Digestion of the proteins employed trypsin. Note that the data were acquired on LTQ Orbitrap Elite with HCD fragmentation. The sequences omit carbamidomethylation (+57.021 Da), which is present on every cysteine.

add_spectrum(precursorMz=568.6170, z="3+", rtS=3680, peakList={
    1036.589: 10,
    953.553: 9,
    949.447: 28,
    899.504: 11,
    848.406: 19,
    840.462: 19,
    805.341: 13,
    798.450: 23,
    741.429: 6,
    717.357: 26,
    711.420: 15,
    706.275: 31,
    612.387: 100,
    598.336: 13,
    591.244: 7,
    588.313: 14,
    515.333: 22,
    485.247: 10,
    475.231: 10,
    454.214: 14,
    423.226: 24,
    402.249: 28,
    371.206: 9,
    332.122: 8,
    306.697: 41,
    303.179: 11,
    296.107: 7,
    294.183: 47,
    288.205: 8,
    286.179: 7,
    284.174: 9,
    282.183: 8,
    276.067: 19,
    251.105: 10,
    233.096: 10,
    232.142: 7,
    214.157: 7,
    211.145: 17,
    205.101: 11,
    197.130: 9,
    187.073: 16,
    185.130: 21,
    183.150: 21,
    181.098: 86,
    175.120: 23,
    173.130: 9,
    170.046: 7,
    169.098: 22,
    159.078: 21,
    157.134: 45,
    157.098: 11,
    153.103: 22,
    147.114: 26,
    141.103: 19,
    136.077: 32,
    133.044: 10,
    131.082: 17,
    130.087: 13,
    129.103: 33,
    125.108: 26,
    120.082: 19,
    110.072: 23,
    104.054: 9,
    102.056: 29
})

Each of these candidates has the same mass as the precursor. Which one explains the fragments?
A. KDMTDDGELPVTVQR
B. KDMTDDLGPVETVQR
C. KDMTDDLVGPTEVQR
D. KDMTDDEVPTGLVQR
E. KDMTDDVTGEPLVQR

E

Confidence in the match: 0.99
Peak identities: y1+ at 175.120, y2+ at 303.179, y3+ at 402.249, y4+ at 515.333, y5+ at 612.387, y5++ at 306.697, y6+ at 741.429, y7+ at 798.450, y8+ at 899.504, b5+ at 591.244, b6+ at 706.275, b7+ at 805.341, imm(E) at 102.056, imm(M) at 104.054